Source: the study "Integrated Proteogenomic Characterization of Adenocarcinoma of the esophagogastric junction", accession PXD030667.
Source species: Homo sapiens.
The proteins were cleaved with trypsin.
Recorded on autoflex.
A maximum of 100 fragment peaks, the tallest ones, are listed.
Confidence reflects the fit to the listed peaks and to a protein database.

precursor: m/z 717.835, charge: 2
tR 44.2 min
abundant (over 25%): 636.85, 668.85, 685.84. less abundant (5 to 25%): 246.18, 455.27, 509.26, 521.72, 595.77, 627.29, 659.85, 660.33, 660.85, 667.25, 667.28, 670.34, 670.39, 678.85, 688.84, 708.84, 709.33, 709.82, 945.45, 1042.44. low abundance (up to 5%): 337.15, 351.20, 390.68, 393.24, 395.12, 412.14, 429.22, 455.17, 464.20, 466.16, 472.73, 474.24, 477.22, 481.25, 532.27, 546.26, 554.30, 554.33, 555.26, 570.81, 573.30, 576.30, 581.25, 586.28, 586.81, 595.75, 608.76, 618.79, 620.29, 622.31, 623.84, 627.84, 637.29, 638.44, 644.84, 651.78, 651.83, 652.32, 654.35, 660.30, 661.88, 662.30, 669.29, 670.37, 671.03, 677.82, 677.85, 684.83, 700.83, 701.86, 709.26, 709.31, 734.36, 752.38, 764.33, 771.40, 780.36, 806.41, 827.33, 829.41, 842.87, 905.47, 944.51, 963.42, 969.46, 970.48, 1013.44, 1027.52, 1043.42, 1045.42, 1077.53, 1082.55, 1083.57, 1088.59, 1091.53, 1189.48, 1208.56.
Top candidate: KGS[Phospho]LSNLM[Oxidation]DFVK [confident]
Modifications: phosphorylation on S3 and oxidation on M8
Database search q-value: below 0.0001
Assignments: y2 246.18; b7^2 390.68; b5-H3PO4 455.27; b8^2 464.20; b9-H3PO4^2 472.73; b9^2 521.72; b10-H3PO4^2 546.26; y10-H3PO4^2 576.30; y5-H2O 637.29; b6 667.28; parent-H3PO4^2 668.85; parent-CH4SO^2 685.84; parent-H2O^2 708.84; parent-NH3^2 709.33; b7 780.36; b8-H3PO4 829.41; y8-CH4SO 905.47; y8 969.46; b9 1042.44; y9 1082.55; y9 13C 1083.57; b10-H3PO4 1091.53; b10 1189.48